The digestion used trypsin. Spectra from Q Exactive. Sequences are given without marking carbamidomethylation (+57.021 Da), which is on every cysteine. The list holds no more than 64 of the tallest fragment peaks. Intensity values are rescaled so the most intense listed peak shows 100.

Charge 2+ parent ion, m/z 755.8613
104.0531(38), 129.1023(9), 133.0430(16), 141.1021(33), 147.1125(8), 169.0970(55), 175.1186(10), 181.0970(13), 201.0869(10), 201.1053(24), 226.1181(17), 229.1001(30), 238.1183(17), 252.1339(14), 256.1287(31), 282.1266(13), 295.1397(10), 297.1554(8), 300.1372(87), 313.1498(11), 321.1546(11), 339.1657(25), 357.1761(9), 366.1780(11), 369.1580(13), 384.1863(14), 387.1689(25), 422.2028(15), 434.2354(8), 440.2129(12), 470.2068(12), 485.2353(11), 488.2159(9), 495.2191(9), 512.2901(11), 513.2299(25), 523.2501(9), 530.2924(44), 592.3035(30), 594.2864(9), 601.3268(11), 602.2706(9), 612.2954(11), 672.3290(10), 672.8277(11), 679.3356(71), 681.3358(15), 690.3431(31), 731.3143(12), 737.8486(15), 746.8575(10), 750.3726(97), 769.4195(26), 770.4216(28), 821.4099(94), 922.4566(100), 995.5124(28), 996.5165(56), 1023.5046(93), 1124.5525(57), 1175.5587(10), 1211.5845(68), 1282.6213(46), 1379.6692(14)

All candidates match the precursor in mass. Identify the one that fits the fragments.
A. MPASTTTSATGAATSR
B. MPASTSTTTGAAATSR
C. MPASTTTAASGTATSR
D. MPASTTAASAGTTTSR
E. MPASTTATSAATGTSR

C. Per candidate, the matched b and y ions number 14 for A, 12 for B, 17 for C, 12 for D and 14 for E.

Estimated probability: 0.99
Assignments: 922.4566 -> y10, 750.3726 -> y8, 821.4099 -> y9, 1023.5046 -> y11, 300.1372 -> b3, 679.3356 -> y7, 1211.5845 -> y13, 1124.5525 -> y12, 169.0970 -> int PA, 1282.6213 -> y14, 104.0531 -> imm(M), 141.1021 -> int PA-CO, 256.1287 -> int PAS, 690.3431 -> y15^2+, 229.1001 -> b2, 592.3035 -> y6, 387.1689 -> b4, 201.1053 -> a2, 238.1183 -> int PAS-H2O, 681.3358 -> y15-H2O^2+, 1379.6692 -> y15, 369.1580 -> b4-H2O, 282.1266 -> b3-H2O, 470.2068 -> b5-H2O, 746.8575 -> p-H2O^2+, 175.1186 -> y1, 357.1761 -> int PAST, 488.2159 -> b5, 434.2354 -> y4